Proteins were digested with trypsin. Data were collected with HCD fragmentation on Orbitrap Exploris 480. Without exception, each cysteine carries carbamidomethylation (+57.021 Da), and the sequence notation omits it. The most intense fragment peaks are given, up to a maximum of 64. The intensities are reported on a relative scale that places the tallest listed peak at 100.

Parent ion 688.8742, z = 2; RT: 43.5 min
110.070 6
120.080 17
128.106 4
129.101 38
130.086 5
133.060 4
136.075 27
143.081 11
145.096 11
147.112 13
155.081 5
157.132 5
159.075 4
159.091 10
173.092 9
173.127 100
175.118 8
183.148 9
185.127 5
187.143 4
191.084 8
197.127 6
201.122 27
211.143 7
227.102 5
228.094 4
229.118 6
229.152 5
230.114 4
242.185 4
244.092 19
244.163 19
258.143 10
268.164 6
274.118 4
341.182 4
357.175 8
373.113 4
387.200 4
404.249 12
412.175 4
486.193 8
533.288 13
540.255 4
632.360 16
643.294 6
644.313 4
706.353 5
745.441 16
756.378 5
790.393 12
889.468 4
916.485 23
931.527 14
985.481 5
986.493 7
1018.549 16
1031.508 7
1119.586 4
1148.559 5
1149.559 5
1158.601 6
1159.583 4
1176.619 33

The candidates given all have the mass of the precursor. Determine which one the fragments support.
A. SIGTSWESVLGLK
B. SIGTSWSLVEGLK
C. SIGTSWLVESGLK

The answer is C. Ion types: b and y; matched: 8 for A, 8 for B and 11 for C.

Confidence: 99%
Peak annotations:
* 173.127 = a2
* 129.101 = y1-H2O
* 1176.619 = y11
* 201.122 = b2
* 632.360 = y6
* 745.441 = y7
* 1018.549 = y9
* 931.527 = y8
* 533.288 = y5
* 147.112 = y1
* 404.249 = y4
* 258.143 = b3
* 159.091 = imm(W)
* 229.118 = internal VE
* 1158.601 = y11-H2O
* 130.086 = y1-NH3
* 159.075 = internal GT
* 1159.583 = y11-NH3
* 341.182 = b4-H2O
* 274.118 = internal SW
* 1119.586 = y10
* 242.185 = y2-H2O
* 387.200 = internal SWL